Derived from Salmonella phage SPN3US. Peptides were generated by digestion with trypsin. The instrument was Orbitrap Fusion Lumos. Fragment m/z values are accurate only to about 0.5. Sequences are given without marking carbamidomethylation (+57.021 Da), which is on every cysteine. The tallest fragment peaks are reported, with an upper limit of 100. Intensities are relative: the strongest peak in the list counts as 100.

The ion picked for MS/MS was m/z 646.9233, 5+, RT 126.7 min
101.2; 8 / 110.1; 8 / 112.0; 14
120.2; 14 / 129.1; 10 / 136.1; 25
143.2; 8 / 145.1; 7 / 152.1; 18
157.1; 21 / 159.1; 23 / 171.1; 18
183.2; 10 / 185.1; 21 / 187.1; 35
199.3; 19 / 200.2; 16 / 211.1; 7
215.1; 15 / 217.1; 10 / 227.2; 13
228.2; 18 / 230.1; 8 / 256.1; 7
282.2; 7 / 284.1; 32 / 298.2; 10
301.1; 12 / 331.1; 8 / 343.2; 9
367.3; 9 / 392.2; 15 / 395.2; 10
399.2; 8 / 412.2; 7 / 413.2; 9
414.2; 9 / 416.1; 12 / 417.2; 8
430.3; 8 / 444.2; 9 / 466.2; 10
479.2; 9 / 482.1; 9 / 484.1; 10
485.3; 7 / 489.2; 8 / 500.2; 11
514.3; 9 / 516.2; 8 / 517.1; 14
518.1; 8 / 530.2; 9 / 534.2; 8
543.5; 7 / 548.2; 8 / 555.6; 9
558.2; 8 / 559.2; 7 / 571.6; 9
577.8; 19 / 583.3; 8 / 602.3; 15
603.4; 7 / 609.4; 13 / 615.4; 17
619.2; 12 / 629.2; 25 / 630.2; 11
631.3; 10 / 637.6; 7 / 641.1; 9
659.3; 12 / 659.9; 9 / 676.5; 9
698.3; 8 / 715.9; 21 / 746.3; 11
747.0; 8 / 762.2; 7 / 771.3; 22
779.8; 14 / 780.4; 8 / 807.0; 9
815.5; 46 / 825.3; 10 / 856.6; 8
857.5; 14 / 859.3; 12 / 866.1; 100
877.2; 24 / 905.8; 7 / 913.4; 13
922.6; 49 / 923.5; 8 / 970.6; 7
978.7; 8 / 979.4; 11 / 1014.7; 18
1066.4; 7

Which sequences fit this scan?
DANDTGSTDVQVALLTAQINHLQGHFAEHK - 99%

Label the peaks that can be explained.
y2 = 284.1, y3 = 413.2, y4 = 484.1, y7 = 825.3, y9 = 1066.4, y14(2+) = 815.5, y15(2+) = 866.1, y16(2+) = 922.6, b2 = 187.1, b3 = 301.1, b4 = 416.1, b5 = 517.1, b8 = 762.2, b9 = 877.2, y1-H2O = 129.1, y3-H2O = 395.2, y4-H2O = 466.2, b4-NH3 = 399.2, b9-H2O = 859.3, a2 = 159.1, y18(2+) or b20(2+) = 1014.7, imm. H = 110.1, imm. F = 120.2

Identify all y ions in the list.
y2, y3, y4, y7, y9, y14, y15 and y16.